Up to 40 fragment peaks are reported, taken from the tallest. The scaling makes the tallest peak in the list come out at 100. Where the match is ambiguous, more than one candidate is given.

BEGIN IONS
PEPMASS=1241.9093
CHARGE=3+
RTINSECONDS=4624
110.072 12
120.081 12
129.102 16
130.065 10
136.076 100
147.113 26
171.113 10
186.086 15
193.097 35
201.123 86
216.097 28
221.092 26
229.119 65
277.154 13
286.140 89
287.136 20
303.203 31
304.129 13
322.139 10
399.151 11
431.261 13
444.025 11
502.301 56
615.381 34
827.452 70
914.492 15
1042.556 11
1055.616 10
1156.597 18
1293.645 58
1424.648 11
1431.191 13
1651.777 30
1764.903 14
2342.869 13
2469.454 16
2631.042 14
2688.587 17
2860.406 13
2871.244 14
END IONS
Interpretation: DIGYTNAEFGLDC[+57.0215]DSMAVINMIHNQSPDIAQGVK (0.90)
Formula: C158H247N43O55S3
Calculated mass: 3722.7015 Da
Precursor error: +1.2 ppm
Explained intensity: 82%
Bonds covered: 13 of 33
Protein: S-adenosylmethionine synthase (metK, A0A0B7GQP7)
Order not fixed by the main ion series: D1-I2, Y4-V18, I19-I22, P27-D28, G32-V33
Fragment ions: 110.072 is imm(H) | 120.081 is imm(F) | 129.102 is y1-H2O | 136.076 is imm(Y) | 147.113 is y1 | 171.113 is internal IG | 186.086 is internal NA | 193.097 is internal GY-CO | 201.123 is a2 | 216.097 is internal TN | 221.092 is internal GY | 229.119 is b2 | 286.140 is b3 | 287.136 is internal TNA | 303.203 is y3 | 304.129 is internal GYT-H2O | 322.139 is internal GYT | 431.261 is y4 | 502.301 is y5 | 615.381 is y6 | 827.452 is y8 | 914.492 is y9 | 1042.556 is y10 | 1156.597 is y11 | 1293.645 is y12 | 1764.903 is y16

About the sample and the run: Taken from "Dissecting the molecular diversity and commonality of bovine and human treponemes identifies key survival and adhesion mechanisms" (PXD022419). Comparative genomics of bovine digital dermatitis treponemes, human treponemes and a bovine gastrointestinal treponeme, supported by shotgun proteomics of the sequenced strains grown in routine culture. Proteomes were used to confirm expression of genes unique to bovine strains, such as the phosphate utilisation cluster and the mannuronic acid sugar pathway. Sample conditions: material: cell pellet. Protease used: trypsin. MS used: Q Exactive.